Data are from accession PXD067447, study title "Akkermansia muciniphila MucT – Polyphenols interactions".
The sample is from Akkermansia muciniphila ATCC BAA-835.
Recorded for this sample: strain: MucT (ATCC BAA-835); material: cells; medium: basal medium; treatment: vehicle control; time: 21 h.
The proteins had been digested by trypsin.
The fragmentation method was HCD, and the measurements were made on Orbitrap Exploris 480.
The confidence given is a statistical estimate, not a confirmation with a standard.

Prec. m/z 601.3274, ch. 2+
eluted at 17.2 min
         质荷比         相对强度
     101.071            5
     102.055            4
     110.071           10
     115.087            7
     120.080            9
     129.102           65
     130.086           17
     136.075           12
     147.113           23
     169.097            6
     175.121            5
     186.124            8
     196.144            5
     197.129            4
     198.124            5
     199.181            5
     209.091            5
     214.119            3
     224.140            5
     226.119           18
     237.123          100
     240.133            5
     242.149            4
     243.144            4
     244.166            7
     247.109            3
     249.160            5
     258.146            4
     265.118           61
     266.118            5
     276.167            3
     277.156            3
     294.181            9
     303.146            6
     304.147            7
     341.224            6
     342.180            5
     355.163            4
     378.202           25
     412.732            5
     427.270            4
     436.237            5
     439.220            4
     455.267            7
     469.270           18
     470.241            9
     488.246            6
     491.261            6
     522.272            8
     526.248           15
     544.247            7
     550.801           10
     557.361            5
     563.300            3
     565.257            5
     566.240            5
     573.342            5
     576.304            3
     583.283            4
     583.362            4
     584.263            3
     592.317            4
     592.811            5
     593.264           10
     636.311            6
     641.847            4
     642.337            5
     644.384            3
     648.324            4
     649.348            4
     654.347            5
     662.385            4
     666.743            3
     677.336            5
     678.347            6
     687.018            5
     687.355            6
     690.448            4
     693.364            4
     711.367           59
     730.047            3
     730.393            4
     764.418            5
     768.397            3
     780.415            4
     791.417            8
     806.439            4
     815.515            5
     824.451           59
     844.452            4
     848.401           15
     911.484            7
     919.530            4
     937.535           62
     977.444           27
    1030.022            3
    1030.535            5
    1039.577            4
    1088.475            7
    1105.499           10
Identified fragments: 147.113 -> y1, 439.220 -> y3, 526.248 -> y4, 654.347 -> y5, 711.367 -> y6, 824.451 -> y7, 412.732 -> y7 2+, 937.535 -> y8, 469.270 -> y8 2+, 550.801 -> y9 2+, 265.118 -> b2, 378.202 -> b3, 129.102 -> y1-H2O, 130.086 -> y1-NH3, 258.146 -> y2-H2O, 806.439 -> y7-H2O, 919.530 -> y8-H2O, 247.109 -> b2-H2O, 237.123 -> a2, 592.317 -> precursor-H2O 2+, 592.811 -> precursor-NH3 2+, 186.124 -> internal GK, 249.160 -> internal YL-CO, 277.156 -> internal YL, 102.055 -> Imm-E, 136.075 -> Imm-Y
Call: TYLLGKSYEK
Match probability: 99%
Chemical formula: C56H88N12O17; Calculated mass: 1200.6390 Da; Matched intensity: 57%; Protein: Phospholipid/glycerol acyltransferase (Amuc_0593, B2UPF3); Position in protein: 271-280; Residues the ladder does not order: Y8-E9